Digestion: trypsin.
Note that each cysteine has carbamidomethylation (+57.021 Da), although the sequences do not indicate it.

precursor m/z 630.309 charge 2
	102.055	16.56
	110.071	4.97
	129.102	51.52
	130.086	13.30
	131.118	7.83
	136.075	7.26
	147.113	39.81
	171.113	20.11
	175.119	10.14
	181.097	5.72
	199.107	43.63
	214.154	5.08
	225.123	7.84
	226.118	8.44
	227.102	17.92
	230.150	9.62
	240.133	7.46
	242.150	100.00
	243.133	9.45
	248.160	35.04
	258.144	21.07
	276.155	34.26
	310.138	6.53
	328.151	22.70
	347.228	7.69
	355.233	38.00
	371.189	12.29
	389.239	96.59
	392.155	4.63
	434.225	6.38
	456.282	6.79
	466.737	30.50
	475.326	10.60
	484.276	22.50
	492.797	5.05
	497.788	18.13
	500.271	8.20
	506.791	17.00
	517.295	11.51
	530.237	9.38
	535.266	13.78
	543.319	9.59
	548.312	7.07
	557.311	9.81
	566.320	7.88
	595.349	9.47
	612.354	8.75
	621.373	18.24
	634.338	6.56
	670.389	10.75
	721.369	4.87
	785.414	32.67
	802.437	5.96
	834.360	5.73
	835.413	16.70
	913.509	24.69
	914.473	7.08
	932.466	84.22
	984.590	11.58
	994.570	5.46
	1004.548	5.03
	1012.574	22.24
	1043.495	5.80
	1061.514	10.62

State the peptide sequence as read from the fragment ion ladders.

Precursor record: m/z 630.309 | charge 2+ | neutral mass 1258.603 Da.

From the C-terminus, the y series, with water plus one proton (19.018) as its origin:
y1 147.113: +128.095 = K
y2 276.155: +129.042 = E
y4 434.225: +158.070 = possibly A + S, or G + T
y5 535.266: +101.041 = T
y6 634.338: +99.072 = V
y7 721.369: +87.031 = S
y? 835.413: +114.044 = possibly N, or G + G
y? 932.466: +97.053 = P
y? 1061.514: +129.048 = E
The gap from the last y ion to the whole peptide (MH+) is 198.10, which corresponds to possibly P + T

b series, N-terminal residue first, counted from a proton (1.007):
b2 199.107: +198.100 = possibly P + T
b3 328.151: +129.044 = E

That gives [198.100 Da]EP[114.044 Da]SVT[158.070 Da]EK; these steps do not settle the rest.

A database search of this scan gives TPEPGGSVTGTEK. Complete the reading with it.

Gap 198.100 -> TP (198.100)
Gap 114.044 -> GG (114.043)
Gap 158.070 -> GT (158.069)
Total: 1258.604 Da calculated, 1258.603 Da from the precursor.

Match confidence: 0.99
Peak assignments:
102.055: Imm-E
129.102: y(1)-H2O
130.086: y(1)-NH3
147.113: y(1)
171.113: a(2)
181.097: b(2)-H2O
199.107: b(2)
258.144: y(2)-H2O
276.155: y(2)
310.138: b(3)-H2O
328.151: b(3)
434.225: y(4)
466.737: y(10)(2+)
535.266: y(5)
634.338: y(6)
721.369: y(7)
835.413: y(9)
932.466: y(10)
1043.495: y(11)-H2O
1061.514: y(11)
Likely co-fragmented peptide: VRTELADKVTK (2+, m/z 630.37): y(2) 248.160, y(3) 347.228, y(4) 475.326, b(6) 670.389, b(7) 785.414, b(8) 913.509, b(9) 1012.574